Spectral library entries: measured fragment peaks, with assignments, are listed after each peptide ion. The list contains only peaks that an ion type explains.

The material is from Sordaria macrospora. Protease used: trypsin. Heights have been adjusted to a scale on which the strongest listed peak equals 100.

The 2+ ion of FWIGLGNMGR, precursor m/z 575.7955
1. 86.097 <26> (imm L/I)
2. 87.056 <3> (imm N)
3. 120.081 <34> (imm F)
4. 159.092 <9> (imm W)
5. 175.117 <6> (y1)
6. 306.160 <46> (a2)
7. 334.155 <49> (b2)
8. 357.192 <2> (int(WIG))
9. 363.180 <1> (y3)
10. 477.224 <3> (y4)
11. 504.260 <2> (b4)
12. 534.245 <26> (y5)
13. 647.329 <12> (y6)
14. 687.320 <5> (y7-NH3)
15. 704.350 <95> (y7)
16. 817.434 <100> (y8)
17. 1003.509 <4> (y9)
Est. probability: 99%

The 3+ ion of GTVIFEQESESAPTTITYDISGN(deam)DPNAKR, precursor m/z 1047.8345
1. 240.134 <51> (b3-H2O)
2. 258.109 <7> (int(EQ))
3. 258.145 <23> (b3)
4. 277.118 <7> (int(FE))
5. 343.234 <9> (a4)
6. 371.229 <14> (b4)
7. 374.251 <6> (y3)
8. 500.285 <7> (b5-H2O)
9. 585.346 <100> (y5)
10. 629.327 <9> (b6-H2O)
11. 647.334 <6> (b6)
12. 700.372 <67> (y6)
13. 815.396 <9> (y7)
14. 872.423 <18> (y8)
15. 904.446 <5> (b8)
16. 959.453 <38> (y9)
17. 1072.533 <27> (y10)
18. 1120.510 <6> (b10)
19. 1187.565 <23> (y11)
20. 1350.625 <23> (y12)
21. 1451.676 <58> (y13)
22. 1564.765 <7> (y14)
23. 1665.799 <11> (y15)
24. 1863.897 <80> (y17)
25. 1934.923 <18> (y18)
26. 2021.976 <25> (y19)
27. 2150.998 <10> (y20)
28. 2238.053 <29> (y21)
29. 2478.119 <18> (y23-NH3)
30. 2753.221 <7> (y25-H2O)
31. 2771.234 <29> (y25)
Est. probability: 99%

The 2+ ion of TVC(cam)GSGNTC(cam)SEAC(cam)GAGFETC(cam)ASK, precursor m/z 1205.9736
1. 201.123 <11> (b2)
2. 218.059 <8> (int(C(cam)G))
3. 234.144 <17> (y2)
4. 305.091 <12> (int(C(cam)GS))
5. 305.183 <18> (y3)
6. 361.153 <9> (b3)
7. 465.212 <33> (y4)
8. 566.260 <56> (y5)
9. 695.301 <42> (y6)
10. 760.287 <4> (b8-NH3)
11. 777.314 <10> (b8)
12. 842.378 <22> (y7)
13. 899.392 <95> (y8)
14. 970.431 <18> (y9)
15. 1027.449 <100> (y10)
16. 1187.480 <76> (y11)
17. 1258.517 <77> (y12)
18. 1369.548 <7> (y13-H2O)
19. 1474.593 <53> (y14)
20. 1617.591 <6> (y15-NH3)
21. 1634.622 <28> (y15)
22. 1849.705 <5> (y17)
23. 1906.711 <19> (y18)
Est. probability: 99%